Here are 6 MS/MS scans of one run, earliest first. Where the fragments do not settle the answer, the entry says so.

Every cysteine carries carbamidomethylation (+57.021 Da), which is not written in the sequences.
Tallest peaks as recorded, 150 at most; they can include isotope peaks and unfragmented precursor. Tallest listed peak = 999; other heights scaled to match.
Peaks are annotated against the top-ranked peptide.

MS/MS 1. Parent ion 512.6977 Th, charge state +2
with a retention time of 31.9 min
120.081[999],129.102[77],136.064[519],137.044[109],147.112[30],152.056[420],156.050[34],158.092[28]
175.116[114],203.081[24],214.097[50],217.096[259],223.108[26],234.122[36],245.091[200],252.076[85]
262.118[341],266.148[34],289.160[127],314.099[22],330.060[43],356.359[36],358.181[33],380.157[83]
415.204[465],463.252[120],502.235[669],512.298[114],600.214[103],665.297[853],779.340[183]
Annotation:
* 175.116 = y1
* 289.160 = y3
* 600.214 = y6
* 262.118 = b2
* 158.092 = y1-NH3
* 358.181 = y4-H3PO4
* 415.204 = y5-H3PO4
* 502.235 = y6-H3PO4
* 665.297 = y7-H3PO4
* 779.340 = y8-H3PO4
* 245.091 = b2-NH3
* 234.122 = a2
* 120.081 = immonium F
Sequence: FNYSGS[+79.9663]GGR
Estimated confidence: highly likely, 95%
Molecular formula: C40H58N13O17P
Calculated mass: 1023.3811 Da
Precursor error: -0.3 ppm
Backbone bonds with an ion: 4 of 8
Taxon: Homo sapiens

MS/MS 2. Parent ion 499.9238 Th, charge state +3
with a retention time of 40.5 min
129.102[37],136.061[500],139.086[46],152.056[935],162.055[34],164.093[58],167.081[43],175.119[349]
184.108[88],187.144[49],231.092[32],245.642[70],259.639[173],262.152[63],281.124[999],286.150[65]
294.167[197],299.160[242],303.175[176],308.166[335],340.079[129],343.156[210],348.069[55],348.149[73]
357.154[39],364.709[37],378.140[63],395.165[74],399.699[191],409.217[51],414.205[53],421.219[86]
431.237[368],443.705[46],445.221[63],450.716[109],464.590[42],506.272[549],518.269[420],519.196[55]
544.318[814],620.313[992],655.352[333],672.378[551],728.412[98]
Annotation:
* 175.119 = y1
* 303.175 = y2
* 431.237 = y3
* 544.318 = y4
* 672.378 = y5
* 519.196 = b4
* 357.154 = b6++
* 286.150 = y2-NH3
* 414.205 = y3-NH3
* 655.352 = y5-NH3
* 421.219 = b4-H3PO4
* 518.269 = b5-H3PO4
* 259.639 = b5-H3PO4++
* 308.166 = b6-H3PO4++
* 348.149 = b6-H2O++
* 728.412 = b7-H3PO4
* 364.709 = b7-H3PO4++
* 187.144 = a2
Sequence: TLHS[+79.9663]PPLQLQQR
Estimated confidence: highly likely, 90%
Also possible: T[+79.9663]LHSPPLQLQQR, less likely, 10%
The fragments leave the site open.
Molecular formula: C62H105N20O21P
Calculated mass: 1496.7501 Da
Precursor error: -0.3 ppm
Backbone bonds with an ion: 7 of 11
Taxon: Homo sapiens

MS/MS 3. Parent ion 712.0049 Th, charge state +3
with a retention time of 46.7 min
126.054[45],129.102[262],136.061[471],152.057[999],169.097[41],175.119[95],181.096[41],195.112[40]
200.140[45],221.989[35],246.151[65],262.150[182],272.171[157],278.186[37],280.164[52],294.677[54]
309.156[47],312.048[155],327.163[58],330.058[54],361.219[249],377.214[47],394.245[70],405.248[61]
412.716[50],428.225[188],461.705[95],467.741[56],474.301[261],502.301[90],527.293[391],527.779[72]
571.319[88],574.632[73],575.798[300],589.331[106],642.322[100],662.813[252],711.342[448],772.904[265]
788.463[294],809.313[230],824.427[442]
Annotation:
* 175.119 = y1
* 272.171 = y2
* 200.140 = b2
* 394.245 = b4
* 246.151 = b5++
* 294.677 = b6++
* 788.463 = b8
* 428.225 = y4-H3PO4
* 527.293 = y5-H3PO4
* 642.322 = y6-H3PO4
* 809.313 = y7-H3PO4
* 461.705 = y8-H3PO4++
* 280.164 = b3-NH3
* 377.214 = b4-NH3
* 571.319 = b6-NH3
* 309.156 = PTQ-H2O internal
* 327.163 = PTQ internal
* 405.248 = PPPI internal
* 502.301 = PPPPI internal
* 589.331 = PPPPIS internal
Sequence: KAPPPPISPTQLS[+79.9663]DVSS[+79.9663]PR
Estimated confidence: more likely than not, 65%
Also possible: KAPPPPISPTQLS[+79.9663]DVS[+79.9663]SPR, less likely, 30%
The fragments leave the site open.
Taxon: Homo sapiens

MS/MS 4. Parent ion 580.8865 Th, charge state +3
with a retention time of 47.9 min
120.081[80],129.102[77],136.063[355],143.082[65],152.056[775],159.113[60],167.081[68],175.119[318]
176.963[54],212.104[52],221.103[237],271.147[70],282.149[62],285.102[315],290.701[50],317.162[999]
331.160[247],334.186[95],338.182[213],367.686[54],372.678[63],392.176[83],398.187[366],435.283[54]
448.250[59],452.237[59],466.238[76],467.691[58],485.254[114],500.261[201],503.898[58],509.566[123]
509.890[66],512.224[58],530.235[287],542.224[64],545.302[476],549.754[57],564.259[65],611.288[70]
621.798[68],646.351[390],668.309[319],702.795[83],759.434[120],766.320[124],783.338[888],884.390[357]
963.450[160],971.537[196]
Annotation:
* 175.119 = y1
* 338.182 = y2
* 485.254 = y3
* 285.102 = b2
* 398.187 = b3
* 668.309 = y5-H3PO4
* 783.338 = y6-H3PO4
* 392.176 = y6-H3PO4++
* 884.390 = y7-H3PO4
* 221.103 = b2-CH4SO
* 334.186 = b3-CH4SO
* 564.259 = b5-H3PO4
* 331.160 = b6-H3PO4++
* 120.081 = immonium F
Sequence: M[+15.9949]HLPS[+79.9663]PTDS[+79.9663]NFYR
Estimated confidence: almost certain, 99%
Molecular formula: C69H103N19O28P2S
Calculated mass: 1739.6416 Da
Precursor error: -2.2 ppm
Backbone bonds with an ion: 5 of 12
Taxon: Homo sapiens

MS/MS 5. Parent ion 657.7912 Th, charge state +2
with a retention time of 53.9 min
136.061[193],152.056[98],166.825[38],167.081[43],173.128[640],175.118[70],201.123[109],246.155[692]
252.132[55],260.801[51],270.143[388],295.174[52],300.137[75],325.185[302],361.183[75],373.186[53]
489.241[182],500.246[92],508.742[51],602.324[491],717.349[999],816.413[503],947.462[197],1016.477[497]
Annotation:
* 175.118 = y1
* 246.155 = y2
* 361.183 = y3
* 489.241 = y4
* 602.324 = y5
* 717.349 = y6
* 816.413 = y7
* 947.462 = y8
* 201.123 = b2
* 1016.477 = y9-H3PO4
* 508.742 = y9-H3PO4++
* 270.143 = b3-H3PO4
* 500.246 = b5-H3PO4
* 173.128 = a2
Sequence: SLS[+79.9663]MVDLQDAR
Estimated confidence: almost certain, 99%
Molecular formula: C50H88N15O22PS
Calculated mass: 1313.5687 Da
Precursor error: -0.6 ppm
Backbone bonds with an ion: 9 of 10
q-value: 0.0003
Taxon: Homo sapiens

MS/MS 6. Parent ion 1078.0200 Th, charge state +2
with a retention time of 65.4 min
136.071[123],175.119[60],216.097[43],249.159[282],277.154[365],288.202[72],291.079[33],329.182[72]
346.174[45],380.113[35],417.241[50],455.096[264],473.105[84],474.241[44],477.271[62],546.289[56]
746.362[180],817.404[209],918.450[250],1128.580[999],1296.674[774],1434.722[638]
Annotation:
* 175.119 = y1
* 288.202 = y2
* 417.241 = y3
* 546.289 = y4
* 746.362 = y6
* 817.404 = y7
* 918.450 = y8
* 1128.580 = y10
* 1296.674 = y12
* 277.154 = b2
* 477.271 = b4
* 249.159 = a2
* 216.097 = SQ internal
* 329.182 = LSQ internal
Sequence: YLLSQSS[+79.9663]PAPLTAAEEELR
Estimated confidence: more likely than not, 70%
Also possible: YLLSQS[+79.9663]SPAPLTAAEEELR, less likely, 25%
The fragments leave the site open.
Taxon: Homo sapiens

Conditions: The material is from Homo sapiens. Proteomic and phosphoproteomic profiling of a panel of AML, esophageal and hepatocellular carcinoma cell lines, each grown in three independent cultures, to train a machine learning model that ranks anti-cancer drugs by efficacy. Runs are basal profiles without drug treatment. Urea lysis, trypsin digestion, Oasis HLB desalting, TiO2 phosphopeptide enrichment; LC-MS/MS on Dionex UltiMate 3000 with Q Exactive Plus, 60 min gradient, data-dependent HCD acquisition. Sample details: material: cancer cell line. The digestion used trypsin. These spectra were measured on Q Exactive Plus.